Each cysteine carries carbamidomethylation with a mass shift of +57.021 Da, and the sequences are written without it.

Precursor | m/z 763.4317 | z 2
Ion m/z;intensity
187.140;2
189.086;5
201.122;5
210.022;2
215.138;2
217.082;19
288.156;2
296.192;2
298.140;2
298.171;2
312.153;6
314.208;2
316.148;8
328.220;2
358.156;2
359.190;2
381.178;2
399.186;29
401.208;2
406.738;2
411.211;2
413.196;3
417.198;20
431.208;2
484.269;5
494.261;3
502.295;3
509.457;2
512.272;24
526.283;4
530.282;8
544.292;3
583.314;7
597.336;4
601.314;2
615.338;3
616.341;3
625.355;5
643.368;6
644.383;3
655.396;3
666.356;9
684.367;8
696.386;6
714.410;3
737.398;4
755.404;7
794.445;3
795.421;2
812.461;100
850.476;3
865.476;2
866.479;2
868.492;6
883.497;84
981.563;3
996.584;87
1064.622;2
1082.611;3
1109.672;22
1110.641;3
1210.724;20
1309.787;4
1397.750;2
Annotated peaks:
359.190  y3 +PDK
616.341  y5 +TR
812.461  y7 +PV
406.738  y7 2+
883.497  y8 +A
996.584  y9 +L
1109.672  y10 +I
1210.724  y11 +T
1309.787  y12 +V
655.396  y12 2+
217.082  b2 +SE
316.148  b3 +V
417.198  b4 +T
530.282  b5 +I
643.368  b6 +L
714.410  b7 +A
794.445  y7-H2O
866.479  y8-NH3
298.140  b3-H2O
399.186  b4-H2O
512.272  b5-H2O
625.355  b6-H2O
696.386  b7-H2O
189.086  a2
288.156  a3
201.122  int(VT)
215.138  int(TI)
314.208  int(VTI)
666.356  int(PVTRPD)
Best hit: SEVTILAPVTRPDK 99%
Modifications: none | Formula: C67H116N18O22 | Explained intensity: 81% | Cleavages seen: 8 of 13 | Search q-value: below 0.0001 | Neutral mass: 1524.849 Da | Order taken from the database: S1-E2, P8-V9, T10-R11, P12-K14

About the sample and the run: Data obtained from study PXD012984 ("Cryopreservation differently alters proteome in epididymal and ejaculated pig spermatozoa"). Taxonomy: Sus scrofa domesticus. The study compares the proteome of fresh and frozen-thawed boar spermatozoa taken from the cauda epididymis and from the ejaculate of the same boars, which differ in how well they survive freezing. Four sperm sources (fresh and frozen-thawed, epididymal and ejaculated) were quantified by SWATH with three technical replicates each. Conditions of this sample: material: spermatozoa. Proteins were subjected to digestion with trypsin. The spectra were recorded on TripleTOF 5600.